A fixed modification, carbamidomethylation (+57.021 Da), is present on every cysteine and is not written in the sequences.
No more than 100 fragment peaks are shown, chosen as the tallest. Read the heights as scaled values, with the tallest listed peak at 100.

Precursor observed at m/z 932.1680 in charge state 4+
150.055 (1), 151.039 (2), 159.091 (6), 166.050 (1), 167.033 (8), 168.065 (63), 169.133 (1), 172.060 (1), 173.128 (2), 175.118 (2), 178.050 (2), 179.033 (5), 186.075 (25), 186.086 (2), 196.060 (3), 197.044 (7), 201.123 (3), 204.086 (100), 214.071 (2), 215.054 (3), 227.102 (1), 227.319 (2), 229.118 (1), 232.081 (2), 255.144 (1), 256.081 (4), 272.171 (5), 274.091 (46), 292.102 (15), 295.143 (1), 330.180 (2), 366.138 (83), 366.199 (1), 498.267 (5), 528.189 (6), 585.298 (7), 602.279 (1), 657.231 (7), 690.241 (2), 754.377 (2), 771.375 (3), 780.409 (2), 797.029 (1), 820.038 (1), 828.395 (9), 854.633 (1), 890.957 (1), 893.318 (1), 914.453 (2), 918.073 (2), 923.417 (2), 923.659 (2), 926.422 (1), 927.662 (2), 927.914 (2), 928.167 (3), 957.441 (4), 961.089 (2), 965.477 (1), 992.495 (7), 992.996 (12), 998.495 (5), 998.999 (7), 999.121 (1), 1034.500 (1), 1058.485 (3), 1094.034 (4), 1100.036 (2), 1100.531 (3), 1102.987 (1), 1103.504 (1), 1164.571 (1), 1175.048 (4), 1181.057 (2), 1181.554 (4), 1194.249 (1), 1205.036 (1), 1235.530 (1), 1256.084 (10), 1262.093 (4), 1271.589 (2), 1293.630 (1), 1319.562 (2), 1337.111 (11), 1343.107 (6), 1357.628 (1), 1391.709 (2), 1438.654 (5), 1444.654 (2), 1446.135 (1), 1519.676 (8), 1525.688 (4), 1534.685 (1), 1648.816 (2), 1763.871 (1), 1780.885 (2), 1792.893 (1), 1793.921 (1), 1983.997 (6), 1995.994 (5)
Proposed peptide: LSFFCLAGYTTESGRQEEQTTCTTEGWSPEPR
Confidence: fairly high, 90%
Theoretical neutral mass: 3724.6410 Da
Matched intensity: 10%
Cleavages seen: 12 of 31
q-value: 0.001
Measured neutral mass: 3724.643 Da
Identified fragments:
m/z 175.118: y1 +R
m/z 272.171: y2 +P
m/z 498.267: y4 +PE
m/z 585.298: y5 +S
m/z 771.375: y6 +W
m/z 828.395: y7 +G
m/z 957.441: y8 +E
m/z 1058.485: y9 +T
m/z 1319.562: y11 +CT
m/z 201.123: b2 +LS
m/z 1534.685: b14
m/z 1102.987: b19^2+
m/z 255.144: y2-17
m/z 330.180: b3-18
m/z 173.128: a2
m/z 927.662: p-18^4+
m/z 927.914: p-17^4+
m/z 159.091: immonium W
m/z 928.167: p-17^4+ 13C

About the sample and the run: Sample conditions: material: plasma. Proteins were proteolysed with trypsin. Peptides were fragmented with HCD.